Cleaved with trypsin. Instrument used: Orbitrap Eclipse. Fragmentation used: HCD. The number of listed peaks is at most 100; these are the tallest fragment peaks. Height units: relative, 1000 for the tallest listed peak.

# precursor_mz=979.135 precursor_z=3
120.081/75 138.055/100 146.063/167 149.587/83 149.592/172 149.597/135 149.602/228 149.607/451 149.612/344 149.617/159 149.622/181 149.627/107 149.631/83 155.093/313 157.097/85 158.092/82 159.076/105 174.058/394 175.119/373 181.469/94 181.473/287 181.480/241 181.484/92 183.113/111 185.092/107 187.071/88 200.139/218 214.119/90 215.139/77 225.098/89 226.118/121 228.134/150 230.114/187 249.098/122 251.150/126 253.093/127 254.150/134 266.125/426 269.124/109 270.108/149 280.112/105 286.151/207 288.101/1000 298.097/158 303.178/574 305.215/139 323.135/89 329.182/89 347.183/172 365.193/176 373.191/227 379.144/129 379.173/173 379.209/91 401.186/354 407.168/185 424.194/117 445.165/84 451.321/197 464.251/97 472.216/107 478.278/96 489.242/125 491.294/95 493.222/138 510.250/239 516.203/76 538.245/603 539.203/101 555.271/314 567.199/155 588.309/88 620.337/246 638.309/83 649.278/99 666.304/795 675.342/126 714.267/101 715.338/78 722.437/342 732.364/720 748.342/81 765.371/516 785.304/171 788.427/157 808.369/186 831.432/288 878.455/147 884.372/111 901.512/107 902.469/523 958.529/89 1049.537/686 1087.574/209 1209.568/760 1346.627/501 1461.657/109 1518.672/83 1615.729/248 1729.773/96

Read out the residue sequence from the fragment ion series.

Neutral precursor mass: 2934.383 Da, from m/z 979.135 at charge 3+.

y ions, from the C-terminus, starting at water plus a proton (19.018):
y1 175.119: +156.101 = R
y2 303.178: +128.059 = Q
y ion 489.242: +186.064 = possibly W, or A + D, or E + G (order not shown)
y ion 588.309: +99.067 = V
y ion 675.342: +87.033 = S
y ion 732.364: +57.022 = G
y ion 831.432: +99.068 = V
y ion 902.469: +71.037 = A
y ion 1049.537: +147.068 = F
y ion 1209.568: +160.031 = C(+57.02)
y ion 1346.627: +137.059 = H
y ion 1461.657: +115.030 = D
y ion 1518.672: +57.015 = G
y ion 1615.729: +97.057 = P
y ion 1729.773: +114.044 = N
Mass difference, last y ion to MH+: 1205.62 = a gap that this step does not resolve

The b-ion series, read from the N-terminus, with a start of 1.007 (one proton):
b1 174.058: +173.051 = M with the terminal +42.01
b2 288.101: +114.043 = N
b3 401.186: +113.085 = L/I
b4 538.245: +137.059 = H
b5 666.304: +128.059 = Q
b6 765.371: +99.067 = V
b7 878.455: +113.084 = L/I

Joining the ladders at b 878.455 and y 1729.773: 328.17 = a gap that this step does not resolve

Combined: (ac)-MNLHQVL[328.17]NPGDHC(cam)FAVGSV[186.064]QR. These steps give only the mass of each gap. Read L as L or I.

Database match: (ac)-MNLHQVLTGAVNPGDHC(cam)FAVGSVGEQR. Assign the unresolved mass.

328.17 Da is TGAV, whose residues add up to 328.175.
186.064 Da is GE, whose residues add up to 186.064.
Total: 2934.386 Da calculated, 2934.383 Da from the precursor.

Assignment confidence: confident
Ion assignments: 288.101 -> b2 | 666.304 -> b5 | 1209.568 -> y11 | 732.364 -> y7 | 1049.537 -> y10 | 538.245 -> b4 | 303.178 -> y2 | 902.469 -> y9 | 765.371 -> b6 | 1346.627 -> y12 | 266.125 -> int. HQ | 174.058 -> b1 | 175.119 -> y1 | 401.186 -> b3 | 831.432 -> y8 | 1615.729 -> y15 | 510.250 -> b9-NH3^2+ | 373.191 -> a3 | 200.139 -> int. NL-CO | 286.151 -> y2-NH3 | 230.114 -> int. TGA | 808.369 -> y15^2+ | 407.168 -> int. PGDH | 365.193 -> int. NLH | 146.063 -> a1 | 298.097 -> int. HC(cam) | 567.199 -> int. PGDHC(cam) | 228.134 -> int. NL | 270.108 -> int. PGD | 878.455 -> b7 | 379.144 -> int. C(cam)FA | 253.093 -> int. DH | 675.342 -> y6 | 251.150 -> int. LH | 489.242 -> y4 | 269.124 -> int. NPG | 1461.657 -> y13 | 472.216 -> y4-NH3 | 159.076 -> int. TG | 714.267 -> int. PGDHC(cam)F | 649.278 -> b5-NH3 | 478.278 -> int. LHQV | 1729.773 -> y16 | 379.209 -> int. LHQ | 214.119 -> int. VN | 329.182 -> int. TGAV | 225.098 -> int. DH-CO | 588.309 -> y5 | 187.071 -> int. GE | 157.097 -> int. VG | 445.165 -> int. HC(cam)F | 638.309 -> a5 | 1518.672 -> y14 | 158.092 -> y1-NH3 | 748.342 -> b6-NH3 | 715.338 -> y7-NH3 | 215.139 -> int. LT | 516.203 -> int. HC(cam)FA | 120.081 -> F immonium